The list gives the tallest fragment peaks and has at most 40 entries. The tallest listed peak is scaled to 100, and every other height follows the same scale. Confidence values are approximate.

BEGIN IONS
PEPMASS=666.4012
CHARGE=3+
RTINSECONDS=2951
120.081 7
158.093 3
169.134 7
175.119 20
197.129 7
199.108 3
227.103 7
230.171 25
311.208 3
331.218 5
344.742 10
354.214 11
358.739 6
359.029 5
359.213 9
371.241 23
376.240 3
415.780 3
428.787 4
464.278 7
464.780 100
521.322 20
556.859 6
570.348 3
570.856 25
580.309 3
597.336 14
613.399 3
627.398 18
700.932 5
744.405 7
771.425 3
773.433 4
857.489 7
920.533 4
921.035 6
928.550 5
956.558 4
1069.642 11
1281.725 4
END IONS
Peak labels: 175.12 is y1 | 371.24 is y3 | 597.34 is y5 | 744.41 is y6 | 857.49 is y7 | 956.56 is y8 | 1069.64 is y9 | 1281.73 is y11 | 158.09 is y1-NH3 | 354.21 is y3-NH3 | 580.31 is y5-NH3 | 570.35 is internal K[TMT6plex]PD | 120.08 is F immonium | 230.17 is tag ion
Candidate: [TMT6plex]-QK[TMT6plex]PDIVLFPEPVR as its M+1 isotope
Match probability: 85%
Alternatives: something unlisted, 15%
Elemental formula: C88[13C]8H156N20[15N]2O23
Calculated monoisotopic mass: 1995.1923 Da
Share of listed intensity explained: 34%
Bond coverage: 8 of 12

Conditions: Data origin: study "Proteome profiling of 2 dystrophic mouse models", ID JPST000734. Sample source (organism): Mus musculus. Recorded for this sample: strain: C57BL/6 background; material: tibialis anterior muscle; health: mixed: healthy and Duchenne muscular dystrophy models; time: 80 weeks of age; multiplexed genotypes: wild type, mdx, mdx52 (3 mice each); fraction: IEF fraction 56. Digest: trypsin. The mass spectrometer used was Q Exactive, with HCD as the fragmentation method.